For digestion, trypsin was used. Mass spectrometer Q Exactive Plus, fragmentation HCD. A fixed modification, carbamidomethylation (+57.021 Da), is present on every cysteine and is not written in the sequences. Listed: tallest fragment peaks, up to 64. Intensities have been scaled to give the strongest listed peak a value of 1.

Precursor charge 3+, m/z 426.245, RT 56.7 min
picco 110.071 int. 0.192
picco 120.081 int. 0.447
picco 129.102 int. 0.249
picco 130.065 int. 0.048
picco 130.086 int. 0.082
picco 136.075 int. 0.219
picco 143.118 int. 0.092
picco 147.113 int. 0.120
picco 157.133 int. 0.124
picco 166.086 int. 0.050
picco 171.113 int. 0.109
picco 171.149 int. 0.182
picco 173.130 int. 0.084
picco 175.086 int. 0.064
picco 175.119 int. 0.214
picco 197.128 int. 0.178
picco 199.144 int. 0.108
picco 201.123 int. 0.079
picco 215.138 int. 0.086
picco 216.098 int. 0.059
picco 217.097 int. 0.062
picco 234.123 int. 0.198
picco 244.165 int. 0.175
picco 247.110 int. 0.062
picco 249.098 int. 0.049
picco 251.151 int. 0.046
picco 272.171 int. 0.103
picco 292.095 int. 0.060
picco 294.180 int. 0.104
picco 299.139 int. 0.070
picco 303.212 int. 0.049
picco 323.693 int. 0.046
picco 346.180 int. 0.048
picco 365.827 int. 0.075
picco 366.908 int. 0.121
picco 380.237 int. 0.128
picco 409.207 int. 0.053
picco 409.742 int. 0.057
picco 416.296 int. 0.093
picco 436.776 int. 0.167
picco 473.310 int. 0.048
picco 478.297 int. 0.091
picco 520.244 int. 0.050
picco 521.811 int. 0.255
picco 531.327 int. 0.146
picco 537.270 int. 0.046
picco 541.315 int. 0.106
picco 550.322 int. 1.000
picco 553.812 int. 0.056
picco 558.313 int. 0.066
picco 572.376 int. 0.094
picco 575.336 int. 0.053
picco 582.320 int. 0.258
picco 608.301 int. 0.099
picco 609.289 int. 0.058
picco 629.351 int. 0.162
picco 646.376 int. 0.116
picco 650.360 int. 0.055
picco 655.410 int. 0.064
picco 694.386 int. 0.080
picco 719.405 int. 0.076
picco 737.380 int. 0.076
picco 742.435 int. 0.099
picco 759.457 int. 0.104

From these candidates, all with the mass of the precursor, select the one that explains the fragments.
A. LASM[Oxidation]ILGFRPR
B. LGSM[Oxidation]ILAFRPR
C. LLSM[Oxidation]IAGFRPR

Answer: B, LGSM[Oxidation]ILAFRPR. b and y ions matched: 4 for A, 11 for B and 4 for C.

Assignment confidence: 99%
Ion assignments: 175.12: y1 | 272.17: y2 | 575.34: y4 | 646.38: y5 | 323.69: y5++ | 759.46: y6 | 380.24: y6++ | 436.78: y7++ | 553.81: y9++ | 582.32: y10++ | 171.11: b2 | 558.31: y4-NH3 | 629.35: y5-NH3 | 742.44: y6-NH3 | 521.81: y9-CH4SO++ | 550.32: y10-CH4SO++ | 143.12: a2 | 292.10: internal-GSM[Oxidation] | 120.08: immonium F